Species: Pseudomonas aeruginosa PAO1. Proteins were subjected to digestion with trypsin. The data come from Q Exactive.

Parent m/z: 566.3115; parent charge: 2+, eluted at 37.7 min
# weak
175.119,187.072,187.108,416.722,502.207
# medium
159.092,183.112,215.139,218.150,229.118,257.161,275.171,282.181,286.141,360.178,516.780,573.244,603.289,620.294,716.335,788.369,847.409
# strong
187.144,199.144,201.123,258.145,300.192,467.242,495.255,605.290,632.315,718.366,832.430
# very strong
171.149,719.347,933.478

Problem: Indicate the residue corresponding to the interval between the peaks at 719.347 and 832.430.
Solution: Gap: 113.083 | Match: leucine or isoleucine (L/I) | Residue mass: 113.084

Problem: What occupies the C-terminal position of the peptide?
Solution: K, that is, lysine.

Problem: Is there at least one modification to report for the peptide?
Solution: No, nothing to report.

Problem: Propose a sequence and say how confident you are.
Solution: VVTISHGGYAK
Estimated confidence: 99%
Competing matches: n/a

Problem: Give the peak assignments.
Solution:
171.149: a(2)
933.478: y(9)
719.347: y(7)
199.144: b(2)
495.255: y(5)
832.430: y(8)
632.315: y(6)
187.144: int TI-28
300.192: b(3)
201.123: y(2)-17
467.242: y(9)^2
282.181: b(3)-18
360.178: y(7)^2
516.780: y(10)^2
218.150: y(2)
215.139: int TI
416.722: y(8)^2

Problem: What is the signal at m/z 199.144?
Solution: Assignment for m/z 199.144: b(2), i.e. the first 2 residues (VV), charge 1+.